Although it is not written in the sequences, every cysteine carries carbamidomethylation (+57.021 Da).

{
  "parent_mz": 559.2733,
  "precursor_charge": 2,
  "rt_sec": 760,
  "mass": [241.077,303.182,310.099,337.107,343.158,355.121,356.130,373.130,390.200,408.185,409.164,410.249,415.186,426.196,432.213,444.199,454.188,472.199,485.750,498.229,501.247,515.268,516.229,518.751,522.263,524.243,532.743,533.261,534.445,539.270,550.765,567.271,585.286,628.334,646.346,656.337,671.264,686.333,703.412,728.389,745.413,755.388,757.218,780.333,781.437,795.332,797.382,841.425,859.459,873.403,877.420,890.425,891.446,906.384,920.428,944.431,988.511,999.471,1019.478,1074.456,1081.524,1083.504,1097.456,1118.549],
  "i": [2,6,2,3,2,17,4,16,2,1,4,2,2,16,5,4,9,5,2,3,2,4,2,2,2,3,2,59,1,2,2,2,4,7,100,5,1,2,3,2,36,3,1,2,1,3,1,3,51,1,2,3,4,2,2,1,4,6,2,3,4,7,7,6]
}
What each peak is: b_2-H2O = 241.077, y_2 = 303.182, ENV internal = 343.158, b_3-H2O = 355.121, b_3 = 373.130, y_3-NH3 = 415.186, y_3 = 432.213, b_4-H2O = 454.188, b_4 = 472.199, y_8-H2O++ = 485.750, y_4-NH3 = 516.229, y_4 = 533.261, precursor-NH3++ = 550.765, b_5-H2O = 567.271, b_5 = 585.286, y_5-H2O = 628.334, y_5 = 646.346, b_6 = 686.333, y_6-NH3 = 728.389, y_6 = 745.413, b_7-H2O = 797.382, y_7 = 859.459, y_8 = 988.511
Plausible peptides:
1. EENVLTEQR (99%)
Modified residues: none
Calculated monoisotopic mass: 1116.5411 Da
Mass error: -8.1 ppm
Explained intensity: 72%
Bonds covered: 7 of 8
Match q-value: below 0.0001
From protein: Uncharacterized protein (PDIGIT_LOCUS13610, A0A9W4URC3)
Position in protein: 215-223
Order not shown by the fragments: Q8-R9

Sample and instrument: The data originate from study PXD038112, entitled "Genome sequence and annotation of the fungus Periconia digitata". Species sampled: Periconia digitata. Experimental condition: strain: Y3 (CNCM I-4278); material: mycelium. Enzyme: trypsin. The mass spectrometer used for acquisition was timsTOF Pro.